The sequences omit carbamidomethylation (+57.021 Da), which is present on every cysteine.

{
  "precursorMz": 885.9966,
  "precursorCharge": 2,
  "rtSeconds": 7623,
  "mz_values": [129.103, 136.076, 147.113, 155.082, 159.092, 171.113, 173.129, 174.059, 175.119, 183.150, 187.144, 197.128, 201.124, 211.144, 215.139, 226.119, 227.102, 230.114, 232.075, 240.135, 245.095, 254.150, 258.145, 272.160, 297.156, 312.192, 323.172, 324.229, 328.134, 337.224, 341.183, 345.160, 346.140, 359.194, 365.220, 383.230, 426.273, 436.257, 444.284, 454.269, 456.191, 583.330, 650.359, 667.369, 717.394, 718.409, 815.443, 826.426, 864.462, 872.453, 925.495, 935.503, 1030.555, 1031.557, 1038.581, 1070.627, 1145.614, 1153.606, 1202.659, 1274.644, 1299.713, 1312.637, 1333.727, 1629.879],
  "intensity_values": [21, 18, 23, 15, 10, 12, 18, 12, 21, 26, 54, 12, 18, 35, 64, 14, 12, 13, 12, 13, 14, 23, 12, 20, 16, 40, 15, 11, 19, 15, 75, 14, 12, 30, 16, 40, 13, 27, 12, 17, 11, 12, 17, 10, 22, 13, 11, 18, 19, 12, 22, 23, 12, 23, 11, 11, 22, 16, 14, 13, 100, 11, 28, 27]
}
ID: TLGSIPGPIAFGWVIDK (99%)
Chemical formula: C85H131N19O22 | Monoisotopic mass: 1769.9716 Da | Share of listed intensity explained: 57% | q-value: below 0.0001 | Protein: Solute carrier organic anion transporter family member 4A1 (Slco4a1, Q8K078) | Residues: 626-642 | Organism: Mus musculus | Measured neutral mass: 1769.979 Da
Interpreted peaks: 147.11 is y1, 717.39 is y6, 864.46 is y7, 935.50 is y8, 1202.66 is y11, 1299.71 is y12, 650.36 is y12^2, 215.14 is b2, 272.16 is b3, 359.19 is b4, 129.10 is y1-H2O, 1031.56 is y9-NH3, 197.13 is b2-H2O, 254.15 is b3-H2O, 341.18 is b4-H2O, 454.27 is b5-H2O, 187.14 is a2, 155.08 is internal PG, 171.11 is internal LG, 173.13 is internal SI-CO, 183.15 is internal IP-CO, 201.12 is internal SI, 211.14 is internal IP, 240.14 is internal LGS-H2O, 258.15 is internal LGS, 365.22 is internal IPGP, 436.26 is internal PGPIA, 159.09 is imm(W)

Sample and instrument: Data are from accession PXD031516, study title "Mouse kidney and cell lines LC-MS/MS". Derived from Mus musculus. Conditions of this sample: genotype: wild type. enzyme=trypsin. Precursors were fragmented using HCD.